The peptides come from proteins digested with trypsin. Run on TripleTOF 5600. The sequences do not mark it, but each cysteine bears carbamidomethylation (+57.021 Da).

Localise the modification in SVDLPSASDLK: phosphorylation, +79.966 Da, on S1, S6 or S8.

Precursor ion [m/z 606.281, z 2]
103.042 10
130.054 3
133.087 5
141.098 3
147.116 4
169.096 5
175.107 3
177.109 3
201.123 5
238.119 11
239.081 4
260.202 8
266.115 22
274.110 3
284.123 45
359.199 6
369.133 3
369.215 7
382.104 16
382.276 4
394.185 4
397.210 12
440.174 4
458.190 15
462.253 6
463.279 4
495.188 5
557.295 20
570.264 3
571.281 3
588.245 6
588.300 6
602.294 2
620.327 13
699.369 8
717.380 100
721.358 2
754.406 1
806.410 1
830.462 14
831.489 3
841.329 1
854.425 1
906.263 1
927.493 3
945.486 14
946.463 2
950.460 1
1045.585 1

The modification is located at S1, i.e. S[+79.9663]VDLPSASDLK. The ions b3 at 382.104, y7 at 717.380 and y8 at 830.462 fit S1 and not S6. On the basis of b3 at 382.104, y7 at 717.380 and y8 at 830.462, the site that fits is S1, not S8.

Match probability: 99%
Peak annotations: 717.380 y7, 284.123 b3-H3PO4, 557.295 parent-H3PO4 2+, 382.104 b3, 458.190 int PSASD, 830.462 y8, 945.486 y9, 620.327 y6, 397.210 b4-H3PO4, 699.369 y7-H2O, 260.202 y2, 369.215 int LPSA, 359.199 y7 2+, 462.253 y4, 495.188 b4, 169.096 b2-H3PO4, 239.081 a2, 927.493 y9-H2O